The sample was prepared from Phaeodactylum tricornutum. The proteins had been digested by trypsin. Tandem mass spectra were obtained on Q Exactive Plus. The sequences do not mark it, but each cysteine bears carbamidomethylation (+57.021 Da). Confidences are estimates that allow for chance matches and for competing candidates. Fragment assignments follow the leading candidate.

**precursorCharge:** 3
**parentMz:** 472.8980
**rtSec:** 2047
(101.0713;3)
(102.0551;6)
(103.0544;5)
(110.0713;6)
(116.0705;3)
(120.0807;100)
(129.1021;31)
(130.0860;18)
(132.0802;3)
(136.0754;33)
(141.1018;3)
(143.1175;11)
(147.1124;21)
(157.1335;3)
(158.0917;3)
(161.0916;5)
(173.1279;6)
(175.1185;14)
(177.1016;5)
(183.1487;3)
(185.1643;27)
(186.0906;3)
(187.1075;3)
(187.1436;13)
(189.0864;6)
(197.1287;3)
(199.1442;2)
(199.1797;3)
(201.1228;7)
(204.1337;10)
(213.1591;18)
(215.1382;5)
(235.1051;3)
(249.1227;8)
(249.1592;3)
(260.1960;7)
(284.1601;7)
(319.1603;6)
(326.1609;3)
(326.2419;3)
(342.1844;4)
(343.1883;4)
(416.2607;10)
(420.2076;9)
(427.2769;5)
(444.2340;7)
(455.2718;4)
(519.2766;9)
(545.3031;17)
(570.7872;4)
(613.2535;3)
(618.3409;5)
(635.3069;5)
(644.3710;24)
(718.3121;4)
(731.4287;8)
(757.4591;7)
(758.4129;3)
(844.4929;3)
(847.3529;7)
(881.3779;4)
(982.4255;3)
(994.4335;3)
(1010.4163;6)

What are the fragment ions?
y_1 147.1124
y_2 260.1960
y_9^2+ 570.7872
y_10^2+ 635.3069
y_1-H2O 129.1021
y_1-NH3 130.0860
a_2 249.1227
immonium E 102.0551
immonium F 120.0807
immonium Y 136.0754

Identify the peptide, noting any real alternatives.
FEDRPDYAYLK
Probability correct: 99%
Probably co-isolated: TSIVEGLAR [z=2] - y_1 175.1185, b_2 189.0864, y_4 416.2607, y_5 545.3031, y_6 644.3710, y_7 757.4591